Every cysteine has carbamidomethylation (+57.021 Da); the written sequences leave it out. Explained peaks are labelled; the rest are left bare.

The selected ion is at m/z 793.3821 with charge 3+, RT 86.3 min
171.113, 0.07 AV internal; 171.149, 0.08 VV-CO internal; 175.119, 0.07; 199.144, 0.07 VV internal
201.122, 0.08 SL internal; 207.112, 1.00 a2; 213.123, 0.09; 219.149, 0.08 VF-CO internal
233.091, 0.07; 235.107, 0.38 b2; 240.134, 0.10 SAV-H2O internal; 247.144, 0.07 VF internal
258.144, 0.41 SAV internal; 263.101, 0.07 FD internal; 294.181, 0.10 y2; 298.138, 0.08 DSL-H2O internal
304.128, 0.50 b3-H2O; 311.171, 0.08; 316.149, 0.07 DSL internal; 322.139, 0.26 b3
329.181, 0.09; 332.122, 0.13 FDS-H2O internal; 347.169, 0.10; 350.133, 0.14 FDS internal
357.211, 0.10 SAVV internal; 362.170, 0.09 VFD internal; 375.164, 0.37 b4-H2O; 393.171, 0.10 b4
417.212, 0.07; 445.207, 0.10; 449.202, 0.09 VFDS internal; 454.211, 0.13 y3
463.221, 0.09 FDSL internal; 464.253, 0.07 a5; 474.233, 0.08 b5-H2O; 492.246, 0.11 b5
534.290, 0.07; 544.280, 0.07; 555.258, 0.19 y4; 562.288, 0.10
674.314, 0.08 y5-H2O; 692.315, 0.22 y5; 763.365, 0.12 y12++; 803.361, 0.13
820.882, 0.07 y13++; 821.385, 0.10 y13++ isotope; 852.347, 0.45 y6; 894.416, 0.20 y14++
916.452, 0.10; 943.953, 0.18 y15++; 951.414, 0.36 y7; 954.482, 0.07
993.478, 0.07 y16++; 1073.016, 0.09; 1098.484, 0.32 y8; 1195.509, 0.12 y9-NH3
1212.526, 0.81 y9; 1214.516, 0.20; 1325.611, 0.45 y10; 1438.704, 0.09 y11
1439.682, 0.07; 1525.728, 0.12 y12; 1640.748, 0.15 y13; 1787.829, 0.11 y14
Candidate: AYSAVVFDSLINFVCHTCFK, very strong, 99%
Chemical formula: C109H160N26O30S2; Calculated monoisotopic mass: 2377.1235 Da; Matched intensity: 85%; Cleavages seen: 17 of 19; Protein: Histone-lysine N-methyltransferase Smyd1 (Smyd1, P97443); Location: 38-57; Species: Mus musculus; Observed mass: 2377.124 Da; Order not fixed by the main ion series: A1-Y2, F19-K20

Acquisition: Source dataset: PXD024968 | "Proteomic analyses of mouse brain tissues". The biological material was derived from Mus musculus. Tissue proteins run briefly into an SDS-PAGE gel, single band excised, trypsin digested; label-free shotgun LC-MS/MS on a Q Exactive HF; Mascot search against mouse SwissProt. Protease: trypsin. Instrument: Q Exactive HF, HCD.